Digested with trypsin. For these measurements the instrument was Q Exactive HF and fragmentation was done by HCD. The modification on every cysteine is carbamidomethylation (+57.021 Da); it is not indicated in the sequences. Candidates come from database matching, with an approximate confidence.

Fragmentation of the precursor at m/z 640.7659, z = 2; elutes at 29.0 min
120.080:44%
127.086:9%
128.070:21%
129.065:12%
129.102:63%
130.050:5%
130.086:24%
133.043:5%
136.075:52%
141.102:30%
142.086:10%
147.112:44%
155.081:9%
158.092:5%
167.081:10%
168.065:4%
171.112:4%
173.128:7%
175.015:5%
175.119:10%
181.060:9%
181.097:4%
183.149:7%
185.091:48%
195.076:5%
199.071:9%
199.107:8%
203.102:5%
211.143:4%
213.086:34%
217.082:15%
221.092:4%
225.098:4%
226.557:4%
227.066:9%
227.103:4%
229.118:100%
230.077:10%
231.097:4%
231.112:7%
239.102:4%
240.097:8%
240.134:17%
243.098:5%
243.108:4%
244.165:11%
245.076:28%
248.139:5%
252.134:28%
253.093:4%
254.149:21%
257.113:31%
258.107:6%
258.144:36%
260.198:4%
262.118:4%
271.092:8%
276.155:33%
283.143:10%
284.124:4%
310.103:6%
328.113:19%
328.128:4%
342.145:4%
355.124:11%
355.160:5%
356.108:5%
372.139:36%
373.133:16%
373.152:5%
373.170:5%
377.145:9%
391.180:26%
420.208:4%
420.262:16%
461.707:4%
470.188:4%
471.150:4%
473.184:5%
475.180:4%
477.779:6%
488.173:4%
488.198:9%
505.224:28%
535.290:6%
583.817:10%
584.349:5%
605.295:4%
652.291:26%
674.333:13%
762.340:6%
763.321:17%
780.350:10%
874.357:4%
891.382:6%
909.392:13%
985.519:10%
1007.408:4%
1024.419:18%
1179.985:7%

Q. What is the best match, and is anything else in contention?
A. (+26.02)-TEDEQFNDEK, 90%

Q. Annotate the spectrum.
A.
a2+	229.118
y1-H2O+	129.102
y1+	147.112
immonium F	120.080
y2-H2O+	258.144
b3+	372.139
y2+	276.155
b2+	257.113
y4+	505.224
int(ED)	245.076
y5+	652.291
y3+	391.180
y1-NH3+	130.086
b1+	128.070
y8+	1024.419
y6-NH3+	763.321
int(DEQ)	373.133
int(ED-CO)	217.082
y7+	909.392
int(DEQ-H2O)	355.124
int(ND)	230.077
y6+	780.350
int(ED-H2O)	227.066
int(FND)	377.145
y4-NH3+	488.198
int(EQ-H2O)	240.097
int(EQ)	258.107
y6-H2O+	762.340
y7-H2O+	891.382
y3-H2O+	373.170
b2-H2O+	239.102
int(FN)	262.118

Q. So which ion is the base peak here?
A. The signal at m/z 229.118 corresponds to a2+, namely the first 2 residues (TE), charge 1+, minus CO.

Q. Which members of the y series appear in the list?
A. y1, y2, y3, y4, y5, y6, y7 and y8.